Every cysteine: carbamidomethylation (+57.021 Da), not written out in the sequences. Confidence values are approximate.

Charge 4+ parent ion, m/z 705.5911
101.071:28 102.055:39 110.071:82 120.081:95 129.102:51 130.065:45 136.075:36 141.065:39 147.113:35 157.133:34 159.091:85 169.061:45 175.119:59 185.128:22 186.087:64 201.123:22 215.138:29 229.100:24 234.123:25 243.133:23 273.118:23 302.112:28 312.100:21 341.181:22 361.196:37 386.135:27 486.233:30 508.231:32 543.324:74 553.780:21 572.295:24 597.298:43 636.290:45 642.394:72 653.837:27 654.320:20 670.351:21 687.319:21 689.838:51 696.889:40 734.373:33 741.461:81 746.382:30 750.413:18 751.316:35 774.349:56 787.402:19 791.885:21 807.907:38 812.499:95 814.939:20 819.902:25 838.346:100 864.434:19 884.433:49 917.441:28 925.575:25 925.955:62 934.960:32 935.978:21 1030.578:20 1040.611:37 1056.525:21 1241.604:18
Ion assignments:
- 175.119: y(1)
- 361.196: y(2)
- 508.231: y(3)
- 636.290: y(4)
- 751.316: y(5)
- 838.346: y(6)
- 186.087: b(2)
- 273.118: b(3)
- 1241.604: b(11)
- 689.838: b(12)^2
- 746.382: b(13)^2
- 819.902: b(14)^2
- 884.433: b(15)^2
- 934.960: b(16)^2
- 572.295: y(4)-64
- 687.319: y(5)-64
- 774.349: y(6)-64
- 169.061: b(2)-17
- 925.955: b(16)-18^2
- 101.071: imm Q
- 102.055: imm E
- 110.071: imm H
- 120.081: imm F
- 159.091: imm W
What it could be: {"ANSIQLREEAEHLFETLSDQM[+15.9949]WR": "99%"}
Chemical formula: C121H187N35O41S
Explained intensity: 46%

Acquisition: Sample: Homo sapiens. Sample details: material: ejaculated spermatozoa. Enzyme used for proteolysis: trypsin. Ion dissociation was performed by HCD.